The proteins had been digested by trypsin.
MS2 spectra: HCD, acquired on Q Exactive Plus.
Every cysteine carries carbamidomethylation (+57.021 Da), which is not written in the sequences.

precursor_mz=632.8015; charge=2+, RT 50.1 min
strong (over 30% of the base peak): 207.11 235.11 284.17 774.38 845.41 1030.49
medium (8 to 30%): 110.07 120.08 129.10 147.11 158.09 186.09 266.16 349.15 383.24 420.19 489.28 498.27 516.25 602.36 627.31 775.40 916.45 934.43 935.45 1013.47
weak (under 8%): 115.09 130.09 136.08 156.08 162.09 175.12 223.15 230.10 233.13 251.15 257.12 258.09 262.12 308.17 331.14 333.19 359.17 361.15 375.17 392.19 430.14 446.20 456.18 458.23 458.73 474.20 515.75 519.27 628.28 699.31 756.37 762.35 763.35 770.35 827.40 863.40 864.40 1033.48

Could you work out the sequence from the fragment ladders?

The precursor, m/z 632.8015 with charge state 2+, has neutral mass 1263.588 Da.

Starting from water plus a proton (19.018), the y series reads from the C-terminus:
y1 147.11: +128.09 = K
y2 284.17: +137.06 = H
y3 383.24: +99.07 = V
y4 498.27: +115.03 = D
y5 627.31: +129.04 = E
y6 774.38: +147.07 = F
y7 845.41: +71.03 = A
y8 916.45: +71.04 = A
y9 1030.49: +114.04 = N
The gap from the last y ion to the whole peptide (MH+) is 234.11, which corresponds to a gap, perhaps A + Y, or F + S, or H + P

b series (read from the N-terminus; start 1.007, a proton):
b2 235.11: +234.10 = a gap, perhaps A + Y, or F + S, or H + P
b3 349.15: +114.04 = N
b4 420.19: +71.04 = A

Partial sequence: <gap 234.10>NAAFEDVHK.

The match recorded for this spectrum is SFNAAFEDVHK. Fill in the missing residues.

Gap 234.10 -> SF (234.100)
The whole peptide comes to 1263.588 Da, against 1263.588 measured.

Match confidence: confident, 99%
Annotated peaks:
- imm(H), 110.07
- imm(F), 120.08
- y1-H2O, 129.10
- y1-NH3, 130.09
- y1, 147.11
- int NA-CO, 158.09
- int NA, 186.09
- a2, 207.11
- b2, 235.11
- int NAA, 257.12
- int FN, 262.12
- y2-H2O, 266.16
- y2, 284.17
- b3-H2O, 331.14
- b3, 349.15
- y3, 383.24
- a4, 392.19
- b4, 420.19
- y8^2+, 458.73
- b5-NH3, 474.20
- y4, 498.27
- y9^2+, 515.75
- y5, 627.31
- y6-H2O, 756.37
- y6, 774.38
- y7-H2O, 827.40
- y7, 845.41
- y8, 916.45
- y9-NH3, 1013.47
- y9, 1030.49